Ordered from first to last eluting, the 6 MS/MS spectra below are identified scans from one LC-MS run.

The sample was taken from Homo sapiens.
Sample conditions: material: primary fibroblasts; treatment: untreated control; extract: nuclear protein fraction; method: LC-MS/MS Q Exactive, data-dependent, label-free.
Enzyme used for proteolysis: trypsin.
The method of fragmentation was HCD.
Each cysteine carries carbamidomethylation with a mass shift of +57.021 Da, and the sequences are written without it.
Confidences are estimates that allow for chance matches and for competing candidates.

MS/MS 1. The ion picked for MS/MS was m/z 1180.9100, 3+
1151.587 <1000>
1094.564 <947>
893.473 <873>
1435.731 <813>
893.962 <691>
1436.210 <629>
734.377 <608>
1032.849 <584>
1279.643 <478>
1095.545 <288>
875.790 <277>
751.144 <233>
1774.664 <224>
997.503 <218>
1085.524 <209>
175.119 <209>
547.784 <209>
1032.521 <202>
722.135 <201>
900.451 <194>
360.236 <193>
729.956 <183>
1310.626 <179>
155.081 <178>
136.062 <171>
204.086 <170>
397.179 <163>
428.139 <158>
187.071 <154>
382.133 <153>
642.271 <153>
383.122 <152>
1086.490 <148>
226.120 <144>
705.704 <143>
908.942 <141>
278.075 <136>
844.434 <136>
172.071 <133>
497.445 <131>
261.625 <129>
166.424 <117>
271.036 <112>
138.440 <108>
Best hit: GNSGEPGAPGSKGDTGAKGEPGPVGVQGPPGPAGEEGKR isolated at M+1, probability 90%
Neutral mass: 3539.708 Da (M+1 peak)
Annotation:
155.08	internal-PG
172.07	b2
175.12	y1
187.07	internal-GE
226.12	internal-PGA
360.24	y3
428.14	b5-NH3
547.78	y11(2+)
893.47	y19(2+)
900.45	y9
997.50	y10
1094.56	y11
1151.59	y12
1279.64	y13
1435.73	y15

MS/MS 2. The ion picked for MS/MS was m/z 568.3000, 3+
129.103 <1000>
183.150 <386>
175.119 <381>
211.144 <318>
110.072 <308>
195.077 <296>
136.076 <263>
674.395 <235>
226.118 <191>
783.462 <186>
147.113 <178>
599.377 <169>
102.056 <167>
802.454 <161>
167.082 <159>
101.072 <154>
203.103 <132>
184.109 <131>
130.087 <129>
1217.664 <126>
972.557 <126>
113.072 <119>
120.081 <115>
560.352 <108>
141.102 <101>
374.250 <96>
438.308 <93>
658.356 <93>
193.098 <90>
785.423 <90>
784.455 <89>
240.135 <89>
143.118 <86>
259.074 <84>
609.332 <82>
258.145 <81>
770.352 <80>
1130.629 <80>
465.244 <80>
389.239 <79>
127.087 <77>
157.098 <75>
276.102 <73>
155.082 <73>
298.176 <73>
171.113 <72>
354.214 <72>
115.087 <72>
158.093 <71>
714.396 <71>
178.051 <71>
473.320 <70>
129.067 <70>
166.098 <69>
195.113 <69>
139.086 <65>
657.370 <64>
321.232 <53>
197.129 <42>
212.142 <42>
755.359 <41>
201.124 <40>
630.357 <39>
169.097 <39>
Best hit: QM[Oxidation]PLSSAGLQNSVAKR, probability 99%
Neutral mass: 1701.878 Da
Annotation:
101.07	a1
158.09	y1-NH3
175.12	y1
240.14	internal-SVA-H2O
258.15	internal-SVA
259.07	b2-NH3
276.10	b2
298.18	internal-PLS
374.25	y3
473.32	y4
560.35	y5
609.33	y12(2+)
657.37	y6-NH3
674.40	y6
714.40	y14(2+)
770.35	b8-H2O
785.42	y7-NH3
802.45	y7
972.56	y9
1130.63	y11
1217.66	y12

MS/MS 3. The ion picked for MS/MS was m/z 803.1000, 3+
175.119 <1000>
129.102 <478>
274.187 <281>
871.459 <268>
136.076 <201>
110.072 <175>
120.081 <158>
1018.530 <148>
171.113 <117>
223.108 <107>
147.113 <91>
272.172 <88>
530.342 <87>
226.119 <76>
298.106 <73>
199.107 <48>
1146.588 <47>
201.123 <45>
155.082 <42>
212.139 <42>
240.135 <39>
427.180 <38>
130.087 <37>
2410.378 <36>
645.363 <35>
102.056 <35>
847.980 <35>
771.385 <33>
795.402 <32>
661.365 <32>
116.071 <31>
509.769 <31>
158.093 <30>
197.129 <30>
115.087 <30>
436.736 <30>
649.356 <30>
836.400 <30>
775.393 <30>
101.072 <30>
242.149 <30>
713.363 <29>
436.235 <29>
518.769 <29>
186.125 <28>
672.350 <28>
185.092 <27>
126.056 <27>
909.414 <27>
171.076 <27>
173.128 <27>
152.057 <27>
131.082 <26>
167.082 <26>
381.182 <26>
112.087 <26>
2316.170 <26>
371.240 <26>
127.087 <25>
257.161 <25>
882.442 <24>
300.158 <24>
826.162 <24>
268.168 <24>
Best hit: TPPKAAM[Oxidation]PPQIIQFPEDQKVR, probability 90%
Neutral mass: 2406.278 Da
Annotation:
101.07	Imm-Q
102.06	Imm-E
112.09	Imm-R-NH3
120.08	Imm-F
158.09	y1-NH3
171.11	a2
175.12	y1
199.11	b2
226.12	internal-PQ
242.15	internal-QI
257.16	y2-NH3
268.17	a3
274.19	y2
436.24	y7(2+)
436.74	y7(2+)+i
509.77	y8(2+)
530.34	y4
645.36	y5
713.36	b7
871.46	y7
1018.53	y8
1146.59	y9

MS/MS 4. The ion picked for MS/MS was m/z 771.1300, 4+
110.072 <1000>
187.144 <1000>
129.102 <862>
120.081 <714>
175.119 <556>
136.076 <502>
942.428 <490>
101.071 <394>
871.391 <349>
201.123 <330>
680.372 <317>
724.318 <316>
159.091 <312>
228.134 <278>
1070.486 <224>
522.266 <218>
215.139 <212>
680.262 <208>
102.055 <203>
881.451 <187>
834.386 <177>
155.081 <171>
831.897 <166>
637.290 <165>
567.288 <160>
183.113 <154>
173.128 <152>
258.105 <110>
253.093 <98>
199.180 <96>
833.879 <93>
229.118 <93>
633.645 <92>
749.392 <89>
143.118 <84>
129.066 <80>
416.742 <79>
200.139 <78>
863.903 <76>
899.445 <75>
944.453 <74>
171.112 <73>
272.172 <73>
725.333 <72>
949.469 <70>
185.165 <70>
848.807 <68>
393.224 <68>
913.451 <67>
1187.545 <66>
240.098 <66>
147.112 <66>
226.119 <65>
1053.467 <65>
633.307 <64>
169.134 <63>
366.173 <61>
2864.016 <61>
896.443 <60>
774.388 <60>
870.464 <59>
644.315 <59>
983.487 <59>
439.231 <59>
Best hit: TLQEVHFLLHPSDHENIQAFSDEFAR isolated at M+1, probability 90%
Neutral mass: 3080.491 Da (M+1 peak)
Annotation:
101.07	Imm-Q
102.06	Imm-E
110.07	Imm-H
120.08	Imm-F
175.12	y1
187.14	a2
200.14	internal-NI-CO
201.12	internal-EV-CO
215.14	b2
228.13	internal-NI
229.12	internal-EV
240.10	internal-QE-H2O
253.09	internal-DH
258.11	internal-QE
393.22	y3
522.27	y4
633.31	b16(3+)
633.65	b16(3+)+i
637.29	y5
680.26	internal-PSDHEN
724.32	y6
871.39	y7
913.45	y23(3+)
942.43	y8
949.47	b16(2+)
1053.47	y9-NH3
1070.49	y9

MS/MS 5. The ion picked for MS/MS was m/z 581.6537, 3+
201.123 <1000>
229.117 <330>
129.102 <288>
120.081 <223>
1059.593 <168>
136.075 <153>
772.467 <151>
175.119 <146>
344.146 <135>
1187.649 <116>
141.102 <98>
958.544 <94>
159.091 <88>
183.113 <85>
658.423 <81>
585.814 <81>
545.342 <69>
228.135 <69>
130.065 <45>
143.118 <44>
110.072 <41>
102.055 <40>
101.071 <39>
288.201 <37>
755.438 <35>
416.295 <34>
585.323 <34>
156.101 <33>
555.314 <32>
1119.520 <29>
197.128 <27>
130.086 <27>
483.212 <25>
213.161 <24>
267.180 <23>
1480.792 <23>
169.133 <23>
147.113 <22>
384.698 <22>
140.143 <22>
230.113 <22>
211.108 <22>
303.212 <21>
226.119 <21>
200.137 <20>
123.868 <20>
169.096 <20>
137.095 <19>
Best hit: DLDLVQTWNLEKLR, probability 99%
Neutral mass: 1741.939 Da
Annotation:
101.07	Imm-Q
102.06	Imm-E
159.09	Imm-W
175.12	y1
200.14	y3-NH3(2+)
201.12	a2
211.11	b2-H2O
213.16	internal-LV
228.14	internal-VQ
229.12	b2
230.11	internal-QT
288.20	y2
344.15	b3
416.30	y3
545.34	y4
585.32	y9-H2O(2+)
585.81	y9-NH3(2+)
658.42	y5
755.44	y6-NH3
772.47	y6
958.54	y7
1059.59	y8
1187.65	y9

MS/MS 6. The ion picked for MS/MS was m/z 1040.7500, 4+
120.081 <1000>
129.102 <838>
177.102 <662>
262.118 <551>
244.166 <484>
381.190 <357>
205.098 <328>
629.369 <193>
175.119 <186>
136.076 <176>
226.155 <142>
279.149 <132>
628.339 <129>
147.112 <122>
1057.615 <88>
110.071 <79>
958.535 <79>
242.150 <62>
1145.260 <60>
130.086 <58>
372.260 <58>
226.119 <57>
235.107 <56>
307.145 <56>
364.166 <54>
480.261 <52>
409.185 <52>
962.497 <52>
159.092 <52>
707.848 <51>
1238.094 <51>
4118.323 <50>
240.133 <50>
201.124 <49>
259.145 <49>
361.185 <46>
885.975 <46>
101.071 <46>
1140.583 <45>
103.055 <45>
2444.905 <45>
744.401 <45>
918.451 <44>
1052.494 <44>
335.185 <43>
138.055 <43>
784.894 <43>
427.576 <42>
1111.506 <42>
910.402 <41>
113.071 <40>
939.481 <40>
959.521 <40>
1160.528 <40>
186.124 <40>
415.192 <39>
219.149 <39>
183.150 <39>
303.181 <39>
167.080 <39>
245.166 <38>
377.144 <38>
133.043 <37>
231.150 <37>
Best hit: GFGFVDFNSEEDAKAAKEAMEDGEIDGNKVTLDWAKPK isolated at M+1, probability 85%; or other, probability 15%
Neutral mass: 4158.971 Da (M+1 peak)
Annotation:
120.08	Imm-F
129.10	y1-H2O
130.09	y1-NH3
147.11	y1
159.09	Imm-W
177.10	a2
201.12	internal-VT
205.10	b2
226.16	y2-H2O
244.17	y2
262.12	b3
372.26	y3
377.14	internal-DFN
381.19	a4
409.19	b4
415.19	internal-DGNK
629.37	y5
744.40	y6
885.98	y16(2+)
958.54	y8
1057.62	y9